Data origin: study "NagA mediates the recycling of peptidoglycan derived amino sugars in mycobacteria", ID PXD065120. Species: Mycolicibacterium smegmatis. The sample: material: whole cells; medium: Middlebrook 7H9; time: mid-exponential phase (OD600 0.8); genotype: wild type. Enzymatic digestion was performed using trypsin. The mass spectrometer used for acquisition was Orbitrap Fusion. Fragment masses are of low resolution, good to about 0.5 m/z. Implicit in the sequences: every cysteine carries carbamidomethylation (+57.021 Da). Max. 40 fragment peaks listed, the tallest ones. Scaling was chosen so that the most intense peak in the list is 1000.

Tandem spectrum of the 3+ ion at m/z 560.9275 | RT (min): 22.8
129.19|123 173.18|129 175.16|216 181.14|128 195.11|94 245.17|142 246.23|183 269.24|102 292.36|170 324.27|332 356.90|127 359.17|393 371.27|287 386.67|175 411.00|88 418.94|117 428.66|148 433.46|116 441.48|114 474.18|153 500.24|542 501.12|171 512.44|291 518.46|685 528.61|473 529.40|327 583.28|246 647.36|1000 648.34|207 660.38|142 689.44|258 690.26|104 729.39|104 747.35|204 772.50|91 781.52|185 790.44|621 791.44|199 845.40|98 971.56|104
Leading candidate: RVDEM[Oxidation]PM[Oxidation]TQSDIAR (high, 99%)
Modifications: oxidation on M5 and oxidation on M7; Error: -0.0 ppm; Intensity explained: 51%; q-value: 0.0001; Protein: Adenylosuccinate synthetase (purA, A0QQH7); Protein positions: 353-366; Protein's organism: Mycolicibacterium smegmatis; Observed mass: 1679.761 Da; Order not shown by the fragments: R1-D3, P6-M7, Q9-S10
Peak annotations: 129.19 -> a1 | 175.16 -> y1 | 246.23 -> y2 | 324.27 -> b5(2+) | 359.17 -> y3 | 371.27 -> b3 | 474.18 -> y4 | 500.24 -> b4 | 501.12 -> b4 M+1 | 647.36 -> b5 | 648.34 -> b5 M+1 | 689.44 -> y6 | 690.26 -> y6 M+1 | 790.44 -> y7 | 791.44 -> y7 M+1